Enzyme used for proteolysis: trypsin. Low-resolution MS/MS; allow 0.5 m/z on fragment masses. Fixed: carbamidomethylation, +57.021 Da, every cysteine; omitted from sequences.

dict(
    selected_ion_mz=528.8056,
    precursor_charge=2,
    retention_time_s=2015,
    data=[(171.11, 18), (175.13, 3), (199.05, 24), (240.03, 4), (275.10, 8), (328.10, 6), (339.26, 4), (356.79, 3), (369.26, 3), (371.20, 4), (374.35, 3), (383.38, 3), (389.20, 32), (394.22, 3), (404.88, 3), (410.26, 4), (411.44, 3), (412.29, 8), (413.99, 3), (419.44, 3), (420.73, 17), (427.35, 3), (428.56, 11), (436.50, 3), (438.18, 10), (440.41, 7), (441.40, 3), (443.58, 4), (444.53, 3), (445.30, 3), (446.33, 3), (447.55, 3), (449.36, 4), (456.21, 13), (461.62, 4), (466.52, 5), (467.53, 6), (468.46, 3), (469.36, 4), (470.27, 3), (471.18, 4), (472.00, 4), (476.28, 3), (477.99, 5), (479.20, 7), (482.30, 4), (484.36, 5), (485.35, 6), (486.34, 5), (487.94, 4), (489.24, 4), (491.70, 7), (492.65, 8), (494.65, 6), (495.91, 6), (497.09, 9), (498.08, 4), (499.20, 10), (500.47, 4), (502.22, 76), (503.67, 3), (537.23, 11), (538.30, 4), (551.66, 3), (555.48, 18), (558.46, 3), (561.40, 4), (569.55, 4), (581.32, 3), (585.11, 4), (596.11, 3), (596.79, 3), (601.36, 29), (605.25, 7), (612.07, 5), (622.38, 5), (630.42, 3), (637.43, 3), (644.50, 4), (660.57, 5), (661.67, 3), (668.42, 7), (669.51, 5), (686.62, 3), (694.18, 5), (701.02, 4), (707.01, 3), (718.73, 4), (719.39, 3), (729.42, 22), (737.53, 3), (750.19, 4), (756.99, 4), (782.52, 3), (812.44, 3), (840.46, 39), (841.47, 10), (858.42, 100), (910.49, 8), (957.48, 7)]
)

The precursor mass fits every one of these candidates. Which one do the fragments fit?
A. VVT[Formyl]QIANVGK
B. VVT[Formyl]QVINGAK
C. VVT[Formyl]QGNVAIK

Which one? B, VVT[Formyl]QVINGAK. Totals of matched b and y ions: 11 for A, 15 for B and 9 for C.

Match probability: 90%
Annotation: y8 858.42; y5 502.22; y8-H2O 840.46; y4 389.20; y6 601.36; b2 199.05; y7 729.42; b5 555.48; a2 171.11; y8-H2O^2+ 420.73; b4 456.21; b5-H2O 537.23; b4-H2O 438.18; b9 910.49; y3 275.10; b6 668.42; y9 957.48; b3 328.10; y4-H2O 371.20; b7 782.52